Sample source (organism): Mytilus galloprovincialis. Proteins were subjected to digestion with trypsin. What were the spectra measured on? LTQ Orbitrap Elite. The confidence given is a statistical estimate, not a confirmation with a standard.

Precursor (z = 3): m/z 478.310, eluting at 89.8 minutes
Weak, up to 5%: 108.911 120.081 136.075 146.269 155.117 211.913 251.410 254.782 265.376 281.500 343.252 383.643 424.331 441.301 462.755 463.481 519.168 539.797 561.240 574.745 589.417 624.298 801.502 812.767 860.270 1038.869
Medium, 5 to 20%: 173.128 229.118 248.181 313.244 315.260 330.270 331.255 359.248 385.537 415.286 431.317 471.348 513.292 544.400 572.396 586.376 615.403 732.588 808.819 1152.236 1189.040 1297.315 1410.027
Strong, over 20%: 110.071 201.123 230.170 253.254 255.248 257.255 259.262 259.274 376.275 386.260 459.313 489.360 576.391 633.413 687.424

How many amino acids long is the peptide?
The peptide has 9 residues.

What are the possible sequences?
TK(+229.16)IDIGSIK(+229.16)
Estimated confidence: 99%

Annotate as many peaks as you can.
376.275 y1
489.360 y2
576.391 y3
633.413 y4
459.313 b2
572.396 b3
687.424 b4
359.248 y1-NH3
471.348 y2-H2O
615.403 y4-H2O
441.301 b2-H2O
431.317 a2
544.400 a3
173.128 internal-SI-CO
201.123 internal-SI
229.118 internal-ID
586.376 internal-K(+229.16)ID
230.170 whole tag

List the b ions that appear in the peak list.
b2, b3 and b4.

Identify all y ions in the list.
y1, y2, y3 and y4.